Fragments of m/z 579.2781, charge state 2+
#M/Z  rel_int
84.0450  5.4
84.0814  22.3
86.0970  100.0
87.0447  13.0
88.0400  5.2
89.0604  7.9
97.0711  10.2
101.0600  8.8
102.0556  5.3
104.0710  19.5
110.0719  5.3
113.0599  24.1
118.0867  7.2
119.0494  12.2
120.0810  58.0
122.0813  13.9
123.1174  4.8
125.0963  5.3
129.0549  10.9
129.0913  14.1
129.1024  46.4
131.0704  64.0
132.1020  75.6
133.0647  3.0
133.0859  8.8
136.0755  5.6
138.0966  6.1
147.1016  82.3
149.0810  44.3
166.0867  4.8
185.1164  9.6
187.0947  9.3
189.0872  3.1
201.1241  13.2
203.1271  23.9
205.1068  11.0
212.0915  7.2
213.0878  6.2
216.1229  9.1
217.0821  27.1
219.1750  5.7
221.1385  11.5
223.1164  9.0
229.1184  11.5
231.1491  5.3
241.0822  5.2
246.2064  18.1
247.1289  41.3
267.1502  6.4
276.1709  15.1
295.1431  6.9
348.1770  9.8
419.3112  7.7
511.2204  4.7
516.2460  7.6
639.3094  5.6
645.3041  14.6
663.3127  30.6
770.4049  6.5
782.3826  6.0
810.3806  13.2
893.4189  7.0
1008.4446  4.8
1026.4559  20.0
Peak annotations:
- 132.1020: y1 +L
- 247.1289: y2 +D
- 348.1770: y3 +T
- 770.4049: y6 +KFF
- 241.0822: b2 +[Gln->pyro-Glu]-QE
- 516.2460: b4 +FK
- 663.3127: b5 +F
- 810.3806: b6 +F
- 1026.4559: b8 +TD
- 229.1184: y2-H2O
- 645.3041: b5-H2O
- 893.4189: b7-H2O
- 1008.4446: b8-H2O
- 84.0450: a1
- 213.0878: a2
- 782.3826: a6
- 511.2204: FFTD internal
- 84.0814: immonium K-NH3
- 86.0970: immonium L/I
- 88.0400: immonium D
- 102.0556: immonium E
- 120.0810: immonium F
Best hit: [Gln->pyro-Glu]-QEFKFFTDL
Posterior probability: 99%
PTMs: cyclisation to pyroglutamate on the N-terminus
Molecular formula: C57H76N10O16
Monoisotopic mass: 1156.5441 Da
Precursor mass error: -2.1 ppm
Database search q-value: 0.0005
Protein match: Zinc finger C3H1 domain-containing protein (ZFC3H1, O60293)
Protein's organism: Homo sapiens
Precursor neutral mass: 1156.542 Da
Residues the ladder does not order: Q1-E2

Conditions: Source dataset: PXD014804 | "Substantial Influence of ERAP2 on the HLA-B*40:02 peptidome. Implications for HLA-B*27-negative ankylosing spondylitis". Organism(s): Homo sapiens. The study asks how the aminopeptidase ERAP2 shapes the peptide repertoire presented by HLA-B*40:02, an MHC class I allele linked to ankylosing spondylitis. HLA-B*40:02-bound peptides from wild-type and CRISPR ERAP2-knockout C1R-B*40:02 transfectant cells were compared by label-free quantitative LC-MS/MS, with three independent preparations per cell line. Sample details: strain: HMy2.C1R transfected with HLA-B*40:02; material: B lymphoblastoid cells; extract: HLA class I-bound peptides (W6/32 immunoaffinity, acid elution). There was no protease digestion in this experiment. Fragmentation: HCD; instrument: Q Exactive.